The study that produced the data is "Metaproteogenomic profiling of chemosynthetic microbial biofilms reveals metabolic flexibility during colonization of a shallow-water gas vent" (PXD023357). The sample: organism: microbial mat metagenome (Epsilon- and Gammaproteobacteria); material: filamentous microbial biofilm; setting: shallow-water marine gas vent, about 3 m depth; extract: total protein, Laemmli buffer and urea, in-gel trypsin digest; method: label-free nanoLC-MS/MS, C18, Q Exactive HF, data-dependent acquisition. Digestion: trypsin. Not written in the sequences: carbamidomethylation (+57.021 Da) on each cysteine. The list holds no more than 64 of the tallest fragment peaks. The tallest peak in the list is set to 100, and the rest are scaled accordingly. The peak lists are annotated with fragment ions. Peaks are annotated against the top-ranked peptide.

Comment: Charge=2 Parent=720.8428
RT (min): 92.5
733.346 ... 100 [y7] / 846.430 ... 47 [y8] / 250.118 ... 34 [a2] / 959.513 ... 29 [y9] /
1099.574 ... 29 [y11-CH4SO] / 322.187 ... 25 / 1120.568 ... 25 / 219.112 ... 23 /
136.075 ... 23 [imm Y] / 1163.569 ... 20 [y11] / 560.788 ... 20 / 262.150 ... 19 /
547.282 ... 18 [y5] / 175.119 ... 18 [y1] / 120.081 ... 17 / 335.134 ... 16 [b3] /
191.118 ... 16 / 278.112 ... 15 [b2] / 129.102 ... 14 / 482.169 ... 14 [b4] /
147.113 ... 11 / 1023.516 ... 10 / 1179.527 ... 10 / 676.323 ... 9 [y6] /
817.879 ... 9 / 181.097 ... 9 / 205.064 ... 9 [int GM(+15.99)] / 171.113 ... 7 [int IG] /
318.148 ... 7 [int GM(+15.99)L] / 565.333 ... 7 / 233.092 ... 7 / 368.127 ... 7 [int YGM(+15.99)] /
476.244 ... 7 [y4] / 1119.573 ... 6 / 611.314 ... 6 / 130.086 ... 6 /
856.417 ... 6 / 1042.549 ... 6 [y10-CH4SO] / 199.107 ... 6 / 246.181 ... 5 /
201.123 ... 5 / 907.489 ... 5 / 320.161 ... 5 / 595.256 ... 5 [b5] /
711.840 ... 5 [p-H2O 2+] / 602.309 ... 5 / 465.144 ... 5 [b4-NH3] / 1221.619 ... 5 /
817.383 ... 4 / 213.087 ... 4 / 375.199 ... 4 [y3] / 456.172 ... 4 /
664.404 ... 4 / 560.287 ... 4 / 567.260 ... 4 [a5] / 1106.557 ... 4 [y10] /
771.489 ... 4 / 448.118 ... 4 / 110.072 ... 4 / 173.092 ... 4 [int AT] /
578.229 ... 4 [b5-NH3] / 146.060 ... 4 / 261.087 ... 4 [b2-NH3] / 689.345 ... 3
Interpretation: NYGM(+15.99)LIGEATAER
ID confidence: very high, 99%
Elemental formula: C60H97N17O22S
Calculated mass: 1439.6715 Da
Matched intensity: 58%
Cleavages seen: 10 of 12
Residues the ladder does not order: N1-Y2, A11-E12